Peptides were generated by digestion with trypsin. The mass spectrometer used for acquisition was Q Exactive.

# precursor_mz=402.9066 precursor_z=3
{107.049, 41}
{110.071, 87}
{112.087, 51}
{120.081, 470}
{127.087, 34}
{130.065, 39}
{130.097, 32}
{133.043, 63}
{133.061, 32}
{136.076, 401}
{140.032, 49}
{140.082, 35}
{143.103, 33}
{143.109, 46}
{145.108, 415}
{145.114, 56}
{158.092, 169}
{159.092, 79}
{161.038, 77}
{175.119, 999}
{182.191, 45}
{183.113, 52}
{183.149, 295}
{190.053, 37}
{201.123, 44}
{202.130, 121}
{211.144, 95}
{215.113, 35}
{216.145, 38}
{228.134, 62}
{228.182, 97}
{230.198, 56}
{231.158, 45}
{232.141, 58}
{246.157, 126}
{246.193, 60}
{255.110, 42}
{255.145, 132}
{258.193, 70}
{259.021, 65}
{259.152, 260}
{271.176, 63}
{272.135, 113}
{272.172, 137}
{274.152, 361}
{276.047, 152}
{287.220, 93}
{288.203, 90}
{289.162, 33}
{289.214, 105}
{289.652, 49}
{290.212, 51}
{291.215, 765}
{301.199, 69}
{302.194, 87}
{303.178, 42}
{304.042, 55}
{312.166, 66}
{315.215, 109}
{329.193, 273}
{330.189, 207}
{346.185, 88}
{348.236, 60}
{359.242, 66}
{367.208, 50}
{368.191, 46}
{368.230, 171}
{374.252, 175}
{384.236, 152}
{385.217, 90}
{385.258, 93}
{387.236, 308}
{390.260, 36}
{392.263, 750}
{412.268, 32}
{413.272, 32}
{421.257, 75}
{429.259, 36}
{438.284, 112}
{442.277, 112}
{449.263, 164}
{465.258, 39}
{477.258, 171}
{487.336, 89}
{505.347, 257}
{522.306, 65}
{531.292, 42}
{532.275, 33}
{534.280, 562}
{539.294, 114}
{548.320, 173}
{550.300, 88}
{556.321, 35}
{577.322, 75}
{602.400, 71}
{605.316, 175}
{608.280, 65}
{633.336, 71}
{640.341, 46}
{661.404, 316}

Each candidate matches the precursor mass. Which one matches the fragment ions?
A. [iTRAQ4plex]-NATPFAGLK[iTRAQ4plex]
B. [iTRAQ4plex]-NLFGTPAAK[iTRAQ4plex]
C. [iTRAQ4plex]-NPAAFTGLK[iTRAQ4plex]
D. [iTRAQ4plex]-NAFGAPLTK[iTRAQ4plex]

It is D, [iTRAQ4plex]-NAFGAPLTK[iTRAQ4plex]. Looking at matched b and y ions, we get 3 for A, 2 for B, 2 for C and 9 for D.

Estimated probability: 0.99
Annotated peaks:
* 291.215 = y1
* 392.263 = y2
* 534.280 = b4
* 120.081 = imm. F
* 145.108 = whole tag
* 259.152 = b1
* 505.347 = y3
* 330.189 = b2
* 605.316 = b5
* 374.252 = y2-H2O
* 477.258 = b3
* 449.263 = a3
* 487.336 = y3-H2O
* 302.194 = a2
* 577.322 = a5
* 602.400 = y4
* 231.158 = a1